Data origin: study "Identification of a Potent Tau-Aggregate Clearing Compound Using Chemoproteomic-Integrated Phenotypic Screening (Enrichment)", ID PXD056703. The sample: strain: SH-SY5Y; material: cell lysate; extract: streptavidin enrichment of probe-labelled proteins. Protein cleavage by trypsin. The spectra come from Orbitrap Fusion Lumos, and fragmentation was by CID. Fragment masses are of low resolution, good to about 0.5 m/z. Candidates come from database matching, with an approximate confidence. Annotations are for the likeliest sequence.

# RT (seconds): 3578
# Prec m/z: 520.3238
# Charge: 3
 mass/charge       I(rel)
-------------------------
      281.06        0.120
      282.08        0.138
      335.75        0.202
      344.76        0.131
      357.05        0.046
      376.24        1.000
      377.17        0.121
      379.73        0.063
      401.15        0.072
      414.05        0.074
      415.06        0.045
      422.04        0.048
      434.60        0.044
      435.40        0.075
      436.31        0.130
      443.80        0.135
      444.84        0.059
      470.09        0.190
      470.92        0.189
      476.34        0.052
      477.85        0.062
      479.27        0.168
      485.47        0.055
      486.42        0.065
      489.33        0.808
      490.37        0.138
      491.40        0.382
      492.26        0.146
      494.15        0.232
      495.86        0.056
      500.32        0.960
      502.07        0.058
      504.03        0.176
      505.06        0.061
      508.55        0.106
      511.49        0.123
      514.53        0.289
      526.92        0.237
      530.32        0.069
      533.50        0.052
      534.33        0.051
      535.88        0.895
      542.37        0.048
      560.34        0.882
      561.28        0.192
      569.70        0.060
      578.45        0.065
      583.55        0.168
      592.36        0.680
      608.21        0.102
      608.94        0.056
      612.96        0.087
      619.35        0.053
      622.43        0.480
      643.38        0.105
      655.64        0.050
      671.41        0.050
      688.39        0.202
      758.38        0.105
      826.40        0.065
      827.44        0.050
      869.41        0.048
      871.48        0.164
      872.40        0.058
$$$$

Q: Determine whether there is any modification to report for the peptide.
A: Yes, this peptide carries a TMT 6/10/11-plex tag on K2 and a TMT 6/10/11-plex tag on K10.

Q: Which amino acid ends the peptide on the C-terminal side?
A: The residue is lysine (K).

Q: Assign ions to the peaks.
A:
y4^2 344.76
y1 376.24
y1+i 377.17
b5^2 379.73
y5^2 401.15
b6^2 436.31
y2 489.33
y2+i 490.37
b7-H2O^2 491.40
a3 or b7^2 500.32
parent-H2O^3 514.53
b8-H2O^2 526.92
b8^2 535.88
y3-H2O 542.37
y3 560.34
y3+i 561.28
b9-H2O^2 583.55
b9^2 592.36
b4 643.38
y4-NH3 671.41
y4 688.39
b5 758.38
b6 871.48
b6+i 872.40

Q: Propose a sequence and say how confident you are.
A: LK(tmt)GDDLQAIK(tmt)
Chance of being right: 99%

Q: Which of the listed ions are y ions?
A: y1, y2, y3, y4 and y5.